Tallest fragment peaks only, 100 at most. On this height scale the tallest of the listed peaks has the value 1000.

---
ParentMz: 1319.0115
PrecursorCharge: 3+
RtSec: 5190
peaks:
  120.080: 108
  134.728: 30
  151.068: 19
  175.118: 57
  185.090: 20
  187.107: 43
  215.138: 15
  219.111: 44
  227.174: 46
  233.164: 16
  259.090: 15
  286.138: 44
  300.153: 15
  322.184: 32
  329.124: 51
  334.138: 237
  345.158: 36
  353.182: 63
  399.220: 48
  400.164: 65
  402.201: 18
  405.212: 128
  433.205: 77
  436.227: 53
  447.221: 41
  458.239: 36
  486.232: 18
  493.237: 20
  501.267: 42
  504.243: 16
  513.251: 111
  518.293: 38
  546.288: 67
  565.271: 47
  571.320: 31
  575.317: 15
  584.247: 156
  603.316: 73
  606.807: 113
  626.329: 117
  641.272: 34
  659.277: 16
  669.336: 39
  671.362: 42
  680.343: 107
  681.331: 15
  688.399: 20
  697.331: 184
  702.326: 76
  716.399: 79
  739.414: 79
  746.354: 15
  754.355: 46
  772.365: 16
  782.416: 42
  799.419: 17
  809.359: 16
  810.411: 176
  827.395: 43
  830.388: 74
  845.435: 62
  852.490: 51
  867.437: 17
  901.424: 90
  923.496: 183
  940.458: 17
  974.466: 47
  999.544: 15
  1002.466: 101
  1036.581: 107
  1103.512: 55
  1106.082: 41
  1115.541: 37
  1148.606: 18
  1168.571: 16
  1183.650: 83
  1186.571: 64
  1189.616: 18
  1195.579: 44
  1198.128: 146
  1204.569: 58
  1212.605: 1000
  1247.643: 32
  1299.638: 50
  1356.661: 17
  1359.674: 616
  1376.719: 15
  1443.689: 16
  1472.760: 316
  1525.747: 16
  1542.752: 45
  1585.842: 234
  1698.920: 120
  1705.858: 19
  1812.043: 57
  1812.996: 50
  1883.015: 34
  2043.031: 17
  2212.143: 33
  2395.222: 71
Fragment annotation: y10 (1212.605); y11 (1359.674); y12 (1472.760); b3 (334.138); y13 (1585.842); int(PSPAC[Carbamidomethyl]A) (584.247); y21++ (1198.128); a4 (405.212); y14 (1698.920); int(PAC[Carbamidomethyl]ALL) (626.329); y10++ (606.807); imm. F (120.080); y11++ (680.343); y8 (1002.466); y7 (901.424); b7 (716.399); b4 (433.205); y5 (702.326); y6 (830.388); b6 (603.316); y21 (2395.222); b5 (546.288); int(PAC[Carbamidomethyl]A) (400.164); b11-H2O (1186.571); int(PSPA) (353.182); b8 (845.435); b11 (1204.569); y1 (175.118); b10 (1103.512); y3 (436.227); int(PAC[Carbamidomethyl]) (329.124); b12-H2O (1299.638); int(ADVL) (399.220); y4 (565.271); b9 (974.466); int(LL) (227.174); b15-H2O (1542.752); b2 (219.111); int(ADV) (286.138); y10-NH3 (1195.579); int(SV) (187.107); y19++ (1106.082); a5 (518.293); y9 (1115.541); int(C[Carbamidomethyl]ALL) (458.239); int(C[Carbamidomethyl]AL) (345.158); y16 (1883.015); y2 (322.184); y22++ (1247.643); int(PS) (185.090); a7 (688.399); y21-NH3++ (1189.616); b13-H2O (1356.661); b14-H2O (1443.689); int(TL) (215.138); a6 (575.317); int(EE) (259.090); int(GLE) (300.153)
Proposed sequence: FADVLGLEEETLGSVPSPAC[Carbamidomethyl]ALLLLFPLTAQHENFR
Probability: 99%
PTMs: carbamidomethylation on C20
Precursor error: -2.8 ppm
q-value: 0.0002
Protein's organism: Mus musculus
Observed mass: 3954.013 Da
Residues the ladder does not order: F1-A2, L12-S14, P16-S17, P18-C20, A21-L22

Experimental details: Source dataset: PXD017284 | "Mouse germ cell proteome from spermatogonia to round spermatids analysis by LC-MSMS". Sample organism: Mus musculus. Experimental condition: material: male germ cells; fraction: fraction 4. The proteins underwent trypsin digestion. Acquisition details: instrument Q Exactive HF, fragmentation HCD.